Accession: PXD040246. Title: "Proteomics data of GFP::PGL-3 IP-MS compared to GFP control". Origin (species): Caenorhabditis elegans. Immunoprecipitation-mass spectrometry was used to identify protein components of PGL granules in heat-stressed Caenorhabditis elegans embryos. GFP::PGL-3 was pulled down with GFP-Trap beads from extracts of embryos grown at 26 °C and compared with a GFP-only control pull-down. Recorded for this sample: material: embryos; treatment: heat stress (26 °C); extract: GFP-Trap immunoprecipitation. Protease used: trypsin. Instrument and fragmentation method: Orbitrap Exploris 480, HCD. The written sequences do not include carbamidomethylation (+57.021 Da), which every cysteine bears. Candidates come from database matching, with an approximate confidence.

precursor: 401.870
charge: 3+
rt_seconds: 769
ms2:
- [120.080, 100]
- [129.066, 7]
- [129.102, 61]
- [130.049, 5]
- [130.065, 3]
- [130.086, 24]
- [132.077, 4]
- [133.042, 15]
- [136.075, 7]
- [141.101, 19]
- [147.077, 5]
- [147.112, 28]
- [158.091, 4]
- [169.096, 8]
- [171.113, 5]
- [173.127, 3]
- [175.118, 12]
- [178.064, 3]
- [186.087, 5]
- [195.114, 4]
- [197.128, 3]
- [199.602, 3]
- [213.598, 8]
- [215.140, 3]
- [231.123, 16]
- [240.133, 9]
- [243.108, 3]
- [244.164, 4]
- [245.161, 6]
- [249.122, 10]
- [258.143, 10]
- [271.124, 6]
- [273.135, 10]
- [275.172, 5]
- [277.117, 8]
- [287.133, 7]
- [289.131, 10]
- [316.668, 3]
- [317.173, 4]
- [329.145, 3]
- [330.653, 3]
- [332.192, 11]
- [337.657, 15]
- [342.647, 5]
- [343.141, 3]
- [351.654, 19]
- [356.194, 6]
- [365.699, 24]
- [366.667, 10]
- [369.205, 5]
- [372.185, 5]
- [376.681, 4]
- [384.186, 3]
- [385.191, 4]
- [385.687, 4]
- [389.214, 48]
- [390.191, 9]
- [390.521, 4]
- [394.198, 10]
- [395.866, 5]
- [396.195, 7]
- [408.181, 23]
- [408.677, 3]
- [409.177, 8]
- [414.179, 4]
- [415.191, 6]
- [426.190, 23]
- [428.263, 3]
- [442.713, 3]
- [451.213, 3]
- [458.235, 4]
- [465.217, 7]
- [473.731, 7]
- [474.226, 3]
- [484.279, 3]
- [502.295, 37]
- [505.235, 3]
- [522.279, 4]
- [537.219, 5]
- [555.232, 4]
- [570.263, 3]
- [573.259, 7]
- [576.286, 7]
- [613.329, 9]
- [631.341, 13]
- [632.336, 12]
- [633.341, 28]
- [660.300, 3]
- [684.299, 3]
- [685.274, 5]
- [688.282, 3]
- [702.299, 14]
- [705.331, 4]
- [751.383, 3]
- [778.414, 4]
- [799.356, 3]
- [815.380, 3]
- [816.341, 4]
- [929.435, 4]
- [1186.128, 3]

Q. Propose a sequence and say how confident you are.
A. CKHFELGGQK, 0.99

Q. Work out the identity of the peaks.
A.
  120.080 F immonium
  129.102 y1-H2O
  130.086 y1-NH3
  133.042 a1
  147.112 y1
  158.091 internal GQ-CO
  171.113 internal LG
  186.087 internal GQ
  195.114 y4(2+)
  213.598 b3(2+)
  243.108 internal GGQ
  249.122 internal FE-CO
  258.143 y2-NH3
  271.124 b2-H2O
  275.172 y2
  277.117 internal FE
  287.133 b4(2+)
  289.131 b2
  332.192 y3
  342.647 b5-H2O(2+)
  343.141 b5-NH3(2+)
  351.654 b5(2+)
  356.194 internal LGGQ
  372.185 y4-NH3
  389.214 y4
  395.866 precursor-H2O(3+)
  396.195 precursor-NH3(3+)
  408.181 b3-H2O
  414.179 internal HFE
  426.190 b3
  458.235 y8(2+)
  465.217 b8(2+)
  502.295 y5
  522.279 y9(2+)
  573.259 b4
  613.329 y6-H2O
  631.341 y6
  684.299 b5-H2O
  685.274 b5-NH3
  702.299 b5
  778.414 y7
  815.380 b6
  929.435 b8

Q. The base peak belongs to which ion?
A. m/z 120.080 is identified as F immonium, representing the immonium ion of phenylalanine.

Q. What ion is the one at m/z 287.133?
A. m/z 287.133 is b4(2+): the first 4 residues (CKHF), charge 2+.